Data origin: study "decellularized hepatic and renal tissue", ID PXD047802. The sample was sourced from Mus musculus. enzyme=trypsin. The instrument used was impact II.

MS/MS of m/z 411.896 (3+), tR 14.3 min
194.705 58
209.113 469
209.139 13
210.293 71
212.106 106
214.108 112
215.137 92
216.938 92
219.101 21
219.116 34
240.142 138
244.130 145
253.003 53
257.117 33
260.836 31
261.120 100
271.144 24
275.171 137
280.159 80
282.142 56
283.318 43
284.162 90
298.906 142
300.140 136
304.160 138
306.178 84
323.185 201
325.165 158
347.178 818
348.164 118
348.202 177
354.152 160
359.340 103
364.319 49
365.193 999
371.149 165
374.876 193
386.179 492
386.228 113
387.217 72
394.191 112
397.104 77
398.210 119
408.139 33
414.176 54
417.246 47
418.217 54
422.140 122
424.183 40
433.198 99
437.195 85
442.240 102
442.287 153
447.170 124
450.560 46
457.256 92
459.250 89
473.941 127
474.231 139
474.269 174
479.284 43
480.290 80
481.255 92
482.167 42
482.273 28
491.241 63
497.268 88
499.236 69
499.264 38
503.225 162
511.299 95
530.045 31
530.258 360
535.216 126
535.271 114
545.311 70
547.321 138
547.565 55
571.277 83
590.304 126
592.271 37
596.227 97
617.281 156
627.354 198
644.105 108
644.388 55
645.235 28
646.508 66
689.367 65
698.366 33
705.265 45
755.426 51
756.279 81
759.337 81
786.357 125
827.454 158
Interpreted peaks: 275.171 [y2], 474.269 [y4], 545.311 [y5], 365.193 [b3], 590.304 [b5], 689.367 [b6], 627.354 [y6-NH3], 347.178 [b3-H2O], 348.164 [b3-NH3], 535.271 [b10-H2O^2+], 209.139 [a2]
Putative IDs:
  HVQPQVAAQQK [highly likely]
Calculated monoisotopic mass: 1232.6626 Da | Matched intensity: 25% | Backbone bonds with an ion: 5 of 10 | Protein match: Villin-1 (Vil1, Q62468) | Position in protein: 381-391 | Organism: Mus musculus | Cleavage: one end was not made by the enzyme | Order taken from the database: H1-Q3, P4-Q5, A8-Q9, Q10-K11